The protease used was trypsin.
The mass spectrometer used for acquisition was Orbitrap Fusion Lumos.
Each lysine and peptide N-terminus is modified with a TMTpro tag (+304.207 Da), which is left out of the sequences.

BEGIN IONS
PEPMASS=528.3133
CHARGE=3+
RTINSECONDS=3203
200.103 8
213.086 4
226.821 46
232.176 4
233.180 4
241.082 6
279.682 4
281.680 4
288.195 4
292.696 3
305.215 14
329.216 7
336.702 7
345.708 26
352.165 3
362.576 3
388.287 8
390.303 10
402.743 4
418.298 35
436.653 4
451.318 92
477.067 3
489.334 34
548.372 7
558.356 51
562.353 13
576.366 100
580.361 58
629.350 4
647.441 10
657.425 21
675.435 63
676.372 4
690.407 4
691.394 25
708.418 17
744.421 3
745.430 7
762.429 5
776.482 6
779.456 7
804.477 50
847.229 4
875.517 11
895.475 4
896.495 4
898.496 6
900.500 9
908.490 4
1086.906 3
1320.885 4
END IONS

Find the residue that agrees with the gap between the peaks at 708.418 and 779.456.
A gap of 71.038 fits alanine (A), residue mass 71.037.

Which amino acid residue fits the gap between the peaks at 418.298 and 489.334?
The spacing comes out at 71.036. That corresponds to alanine (A), residue mass 71.037.

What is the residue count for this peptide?
It contains 9 residues.

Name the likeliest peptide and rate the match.
IASVEAQEK - 0.99

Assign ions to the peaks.
  451.318 y1
  580.361 y2
  708.418 y3
  779.456 y4
  418.298 b1
  489.334 b2
  576.366 b3
  675.435 b4
  804.477 b5
  875.517 b6
  562.353 y2-H2O
  281.680 y2-H2O++
  690.407 y3-H2O
  691.394 y3-NH3
  345.708 y3-H2O++
  762.429 y4-NH3
  558.356 b3-H2O
  657.425 b4-H2O
  390.303 a1
  548.372 a3
  647.441 a4
  776.482 a5
  200.103 internal AQ
  305.215 intact tag

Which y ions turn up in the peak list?
y1, y2, y3 and y4.

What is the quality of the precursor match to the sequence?
We calculate m/z 528.3147, so the error is -2.7 ppm.